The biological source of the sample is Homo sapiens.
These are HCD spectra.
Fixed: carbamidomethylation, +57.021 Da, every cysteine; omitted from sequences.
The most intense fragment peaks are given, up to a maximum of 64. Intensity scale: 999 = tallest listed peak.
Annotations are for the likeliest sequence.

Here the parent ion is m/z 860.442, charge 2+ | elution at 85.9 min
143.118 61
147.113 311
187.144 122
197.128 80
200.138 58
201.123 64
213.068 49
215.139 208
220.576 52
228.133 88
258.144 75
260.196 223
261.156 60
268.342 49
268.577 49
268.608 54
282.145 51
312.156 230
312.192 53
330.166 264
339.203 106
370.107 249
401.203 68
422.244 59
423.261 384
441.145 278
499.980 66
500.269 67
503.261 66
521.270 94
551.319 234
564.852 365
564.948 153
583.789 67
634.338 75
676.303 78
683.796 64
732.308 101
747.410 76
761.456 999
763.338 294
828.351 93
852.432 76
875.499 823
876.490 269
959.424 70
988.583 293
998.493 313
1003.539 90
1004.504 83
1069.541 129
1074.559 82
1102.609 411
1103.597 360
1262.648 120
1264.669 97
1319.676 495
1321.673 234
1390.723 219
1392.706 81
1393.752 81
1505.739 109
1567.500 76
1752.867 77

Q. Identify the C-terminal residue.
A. K = lysine.

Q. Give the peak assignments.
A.
147.11 → y1
260.20 → y2
423.26 → y3
551.32 → y4
761.46 → y6
875.50 → y7
988.58 → y8
1262.65 → y10
1319.68 → y11
1390.72 → y12
1505.74 → y13
215.14 → b2
330.17 → b3
401.20 → b4
959.42 → b9
197.13 → b2-18
312.16 → b3-18
828.35 → b8-17
187.14 → a2
200.14 → internal NL-28
228.13 → internal NL
339.20 → internal PLQ

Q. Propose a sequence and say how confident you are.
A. LTDAGCNLNPLQYIK
Reliability: confident, 99%

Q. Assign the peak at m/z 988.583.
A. m/z 988.583 is assigned as y8, that is, the last 8 residues (LNPLQYIK), charge 1+.

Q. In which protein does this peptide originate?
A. Sec1 family domain-containing protein 1 (SCFD1, Q8WVM8), residues 480 to 494.